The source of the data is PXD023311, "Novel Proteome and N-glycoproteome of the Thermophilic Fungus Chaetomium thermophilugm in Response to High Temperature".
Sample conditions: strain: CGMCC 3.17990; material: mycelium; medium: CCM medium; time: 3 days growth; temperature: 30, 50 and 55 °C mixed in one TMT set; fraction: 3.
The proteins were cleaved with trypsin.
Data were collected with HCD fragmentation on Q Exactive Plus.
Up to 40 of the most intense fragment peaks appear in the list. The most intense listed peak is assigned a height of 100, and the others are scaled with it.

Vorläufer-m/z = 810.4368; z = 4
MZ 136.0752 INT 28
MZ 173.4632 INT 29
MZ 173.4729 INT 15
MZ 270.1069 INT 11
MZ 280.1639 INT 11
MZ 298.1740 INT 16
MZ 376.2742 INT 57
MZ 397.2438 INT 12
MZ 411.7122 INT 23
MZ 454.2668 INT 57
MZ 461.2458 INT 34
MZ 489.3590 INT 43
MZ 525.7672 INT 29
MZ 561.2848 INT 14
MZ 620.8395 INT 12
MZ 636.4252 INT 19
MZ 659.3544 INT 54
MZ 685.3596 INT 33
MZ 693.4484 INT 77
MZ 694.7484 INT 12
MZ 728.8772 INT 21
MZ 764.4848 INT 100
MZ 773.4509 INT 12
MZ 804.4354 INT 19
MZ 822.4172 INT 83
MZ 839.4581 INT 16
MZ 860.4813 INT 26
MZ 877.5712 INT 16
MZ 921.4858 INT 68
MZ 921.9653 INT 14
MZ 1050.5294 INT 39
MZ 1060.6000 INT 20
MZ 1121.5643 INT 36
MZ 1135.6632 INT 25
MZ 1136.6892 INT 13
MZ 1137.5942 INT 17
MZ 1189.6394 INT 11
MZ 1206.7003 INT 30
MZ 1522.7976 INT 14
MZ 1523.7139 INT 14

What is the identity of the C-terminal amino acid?
Lysine (K).

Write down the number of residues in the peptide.
It contains 27 residues.

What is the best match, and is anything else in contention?
(+229.16)-TAQEYVEASEGELPSLVAGSNIAGFLK(+229.16)
Estimated probability: 99%
Alternatives: -

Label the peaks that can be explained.
136.0752,Y immonium
280.1639,int. LPS-H2O
298.1740,int. LPS
376.2742,y1
397.2438,int. PSLV
489.3590,y2
636.4252,y3
659.3544,b4
693.4484,y4
764.4848,y5
822.4172,b5
877.5712,y6
921.4858,b6
1050.5294,b7
1121.5643,b8
1135.6632,y9
1206.7003,y10
1523.7139,b12